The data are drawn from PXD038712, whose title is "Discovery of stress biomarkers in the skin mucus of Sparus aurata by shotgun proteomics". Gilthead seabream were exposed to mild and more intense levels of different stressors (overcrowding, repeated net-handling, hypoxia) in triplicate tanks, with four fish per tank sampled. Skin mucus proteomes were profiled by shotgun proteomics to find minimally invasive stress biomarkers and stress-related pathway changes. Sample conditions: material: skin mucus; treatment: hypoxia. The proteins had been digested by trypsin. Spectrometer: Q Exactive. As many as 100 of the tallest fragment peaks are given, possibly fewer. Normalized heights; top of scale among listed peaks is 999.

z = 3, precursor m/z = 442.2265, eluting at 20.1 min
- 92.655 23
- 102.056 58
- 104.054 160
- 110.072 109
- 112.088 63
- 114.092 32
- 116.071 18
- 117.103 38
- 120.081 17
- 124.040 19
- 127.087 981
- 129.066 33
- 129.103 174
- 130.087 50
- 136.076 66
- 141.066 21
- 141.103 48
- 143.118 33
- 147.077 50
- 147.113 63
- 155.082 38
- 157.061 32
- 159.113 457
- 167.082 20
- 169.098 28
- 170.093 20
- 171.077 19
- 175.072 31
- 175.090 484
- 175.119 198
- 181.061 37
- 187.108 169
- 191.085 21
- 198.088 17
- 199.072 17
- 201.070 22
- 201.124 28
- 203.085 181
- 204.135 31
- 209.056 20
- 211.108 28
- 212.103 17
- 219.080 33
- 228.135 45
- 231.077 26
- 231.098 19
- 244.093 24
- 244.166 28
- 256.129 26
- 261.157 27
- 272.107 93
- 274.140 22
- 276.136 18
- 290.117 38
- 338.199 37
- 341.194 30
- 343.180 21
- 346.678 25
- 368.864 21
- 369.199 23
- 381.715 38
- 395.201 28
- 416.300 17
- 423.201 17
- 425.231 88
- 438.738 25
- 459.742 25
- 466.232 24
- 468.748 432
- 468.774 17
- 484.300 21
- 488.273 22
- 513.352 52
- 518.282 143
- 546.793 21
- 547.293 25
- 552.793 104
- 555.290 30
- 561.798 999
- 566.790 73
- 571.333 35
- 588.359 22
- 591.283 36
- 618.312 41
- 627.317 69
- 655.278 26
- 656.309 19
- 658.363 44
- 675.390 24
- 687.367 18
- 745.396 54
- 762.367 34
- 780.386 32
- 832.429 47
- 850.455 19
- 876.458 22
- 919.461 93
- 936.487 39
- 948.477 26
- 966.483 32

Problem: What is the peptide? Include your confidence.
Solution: AMSVSSSSSGIRR 99%

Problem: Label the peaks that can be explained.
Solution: y(1)+ = 175.119 | y(5)+ = 588.359 | y(6)+ = 675.390 | y(6)++ = 338.199 | y(7)++ = 381.715 | y(8)++ = 425.231 | y(9)+ = 936.487 | y(9)++ = 468.748 | y(10)++ = 518.282 | y(11)++ = 561.798 | y(12)++ = 627.317 | b(2)+ = 203.085 | b(3)+ = 290.117 | y(4)-NH3+ = 484.300 | y(5)-NH3+ = 571.333 | y(6)-NH3+ = 658.363 | y(7)-NH3+ = 745.396 | y(8)-NH3+ = 832.429 | y(9)-NH3+ = 919.461 | y(9)-H2O++ = 459.742 | y(11)-H2O++ = 552.793 | y(12)-H2O++ = 618.312 | b(3)-H2O+ = 272.107 | a(2)+ = 175.090 | int(SS-CO) = 147.077 | int(SS-H2O) = 157.061 | int(SV-CO) = 159.113 | int(SV-H2O) = 169.098 | int(SS) = 175.072 | int(SV) = 187.108 | int(MS-CO) = 191.085 | int(MS-H2O) = 201.070 | int(MS) = 219.080 | int(SVS-H2O) = 256.129 | int(SVS) = 274.140 | M immonium = 104.054 | R-NH3 immonium = 112.088

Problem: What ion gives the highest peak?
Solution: The annotation at m/z 561.798 is y(11)++, which stands for the last 11 residues (SVSSSSSGIRR), charge 2+.

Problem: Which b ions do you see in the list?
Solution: b2 and b3.

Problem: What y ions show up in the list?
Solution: y1, y5, y6, y7, y8, y9, y10, y11 and y12.